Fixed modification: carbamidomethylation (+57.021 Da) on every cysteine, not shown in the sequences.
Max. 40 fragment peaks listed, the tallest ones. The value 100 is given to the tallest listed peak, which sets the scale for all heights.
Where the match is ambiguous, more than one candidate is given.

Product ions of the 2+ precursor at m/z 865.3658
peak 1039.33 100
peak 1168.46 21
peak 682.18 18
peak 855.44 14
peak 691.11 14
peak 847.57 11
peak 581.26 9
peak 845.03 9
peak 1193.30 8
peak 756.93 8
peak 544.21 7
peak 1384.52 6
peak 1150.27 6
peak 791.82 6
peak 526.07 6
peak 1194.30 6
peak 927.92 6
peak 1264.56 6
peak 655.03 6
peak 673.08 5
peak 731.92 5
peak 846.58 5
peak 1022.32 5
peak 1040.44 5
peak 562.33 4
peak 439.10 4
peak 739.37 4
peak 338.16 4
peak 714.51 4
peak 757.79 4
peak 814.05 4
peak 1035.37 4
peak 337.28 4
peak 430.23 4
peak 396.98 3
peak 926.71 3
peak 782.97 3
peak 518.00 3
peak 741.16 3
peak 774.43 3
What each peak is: y(3) at 338.16, b(5)-H2O at 544.21, b(5) at 562.33, y(5) at 581.26, b(6)-H2O at 673.08, y(6) at 682.18, b(6) at 691.11, y(9)-NH3 at 1022.32, y(9) at 1039.33, y(9) iso1 at 1040.44, y(10) at 1168.46, b(11) at 1264.56, y(12) at 1384.52
Putative IDs: {"SEESEEPMETDQNAK[Label:13C(6)]": "99%"}
Modified residues: a heavy SILAC label on K15
Formula: C61[13C]6H106N18O33S
Theoretical neutral mass: 1728.7092 Da
Mass error: +4.6 ppm
Share of listed intensity explained: 58%
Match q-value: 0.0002
Observed mass: 1728.717 Da
Order not shown by the fragments: S1-E3, S4-E5, P7-E9, N13-K15

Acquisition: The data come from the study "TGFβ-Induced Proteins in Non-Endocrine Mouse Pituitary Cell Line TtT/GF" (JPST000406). Sampled organism(s): Mus musculus. Experimental condition: strain: TtT/GF; material: cultured cells; silac mix: vehicle (light) and SB431542 TGFβ receptor I inhibitor (heavy); fraction: fraction 1. Protease used: trypsin. Acquisition was done on LTQ Orbitrap. Fragment tolerance: 0.5 m/z.